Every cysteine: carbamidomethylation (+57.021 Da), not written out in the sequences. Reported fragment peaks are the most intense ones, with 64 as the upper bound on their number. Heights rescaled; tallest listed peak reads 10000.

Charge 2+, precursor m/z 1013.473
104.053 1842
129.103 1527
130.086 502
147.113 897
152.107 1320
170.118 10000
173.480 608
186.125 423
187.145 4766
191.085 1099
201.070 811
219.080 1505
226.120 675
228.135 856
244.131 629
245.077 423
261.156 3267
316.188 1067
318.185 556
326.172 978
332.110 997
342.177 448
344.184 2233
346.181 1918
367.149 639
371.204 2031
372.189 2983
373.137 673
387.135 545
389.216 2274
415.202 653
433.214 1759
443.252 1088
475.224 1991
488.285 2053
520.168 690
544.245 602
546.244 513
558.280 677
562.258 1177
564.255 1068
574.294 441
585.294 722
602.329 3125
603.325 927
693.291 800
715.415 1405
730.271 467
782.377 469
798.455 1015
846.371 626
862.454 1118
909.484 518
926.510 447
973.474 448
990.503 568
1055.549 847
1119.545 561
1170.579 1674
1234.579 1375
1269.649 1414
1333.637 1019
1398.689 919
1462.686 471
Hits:
1) MSMK[hydroxyisobutyryl]EVDEQM[Oxidation]LNVQNK (high, 90%)
PTMs: hydroxyisobutyrylation on K4 and oxidation on M10 | Calculated monoisotopic mass: 2024.9217 Da | Bonds covered: 13 of 15 | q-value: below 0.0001 | Residues the ladder does not order: M1-S2, M3-K4
Peak labels:
261.156 y2
602.329 y5
372.189 y3-17
389.216 y3
488.285 y4
371.204 y3-18
475.224 int(MK[hydroxyisobutyryl]E)
104.053 immonium M
433.214 int(SMK[hydroxyisobutyryl])
1170.579 y10-64
129.103 y1-18
219.080 b2
1269.649 y11-64
715.415 y6
1234.579 y10
562.258 int(SMK[hydroxyisobutyryl]E)
862.454 y7
191.085 a2
443.252 int(K[hydroxyisobutyryl]EV)
564.255 b4
1333.637 y11
332.110 b3-18
1398.689 y12-64
147.113 y1
1055.549 y9-64
201.070 b2-18
693.291 b5
585.294 y5-17
520.168 int(DEQM[Oxidation])
558.280 int(K[hydroxyisobutyryl]EVD)
373.137 int(DEQ)
415.202 int(SMK[hydroxyisobutyryl]-18)
244.131 y2-17
990.503 y8
1119.545 y9
546.244 b4-18
130.086 y1-17
1462.686 y12
342.177 int(NVQ)
973.474 y8-17
926.510 y8-64
574.294 int(MK[hydroxyisobutyryl]EV)

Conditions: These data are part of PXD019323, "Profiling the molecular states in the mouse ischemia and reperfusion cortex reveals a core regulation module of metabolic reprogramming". The sample originates from Mus musculus. Proteins were digested with trypsin. Acquisition details: instrument Q Exactive Plus, fragmentation HCD.